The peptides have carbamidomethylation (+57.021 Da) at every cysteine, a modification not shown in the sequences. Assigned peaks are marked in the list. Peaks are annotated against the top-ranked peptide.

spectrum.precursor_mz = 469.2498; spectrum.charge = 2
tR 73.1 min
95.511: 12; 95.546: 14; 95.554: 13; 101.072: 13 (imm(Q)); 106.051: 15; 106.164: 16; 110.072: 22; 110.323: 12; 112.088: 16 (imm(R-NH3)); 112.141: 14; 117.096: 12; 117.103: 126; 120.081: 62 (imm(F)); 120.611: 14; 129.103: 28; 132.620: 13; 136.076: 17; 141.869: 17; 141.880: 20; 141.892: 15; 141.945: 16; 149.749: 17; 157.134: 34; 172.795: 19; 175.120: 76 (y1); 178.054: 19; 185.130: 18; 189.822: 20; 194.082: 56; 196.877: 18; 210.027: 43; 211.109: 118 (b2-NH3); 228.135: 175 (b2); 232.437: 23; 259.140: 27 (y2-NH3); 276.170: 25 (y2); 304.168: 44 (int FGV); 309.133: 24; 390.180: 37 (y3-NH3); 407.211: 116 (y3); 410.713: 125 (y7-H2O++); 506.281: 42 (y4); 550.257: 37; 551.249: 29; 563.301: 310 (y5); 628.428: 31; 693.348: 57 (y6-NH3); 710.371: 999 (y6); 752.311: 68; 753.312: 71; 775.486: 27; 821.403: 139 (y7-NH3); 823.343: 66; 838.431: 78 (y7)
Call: VQFGVMTR (confidence 99%)
Modified residues: none
Error: -0.1 ppm
Bond coverage: 7 of 7
Source protein: Hepatocyte growth factor-regulated tyrosine kinase substrate (HGS, O14964)
Location: 171-178
Residues the ladder does not order: none

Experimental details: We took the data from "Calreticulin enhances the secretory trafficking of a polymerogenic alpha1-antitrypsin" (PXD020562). Species: Homo sapiens. Sample conditions: strain: Huh7.5; material: hepatoma cells; treatment: transfected with eYFP-ATZ; extract: GFP-Trap pull-down of eYFP-ATZ. Protein cleavage by trypsin. How were the ions fragmented? By HCD.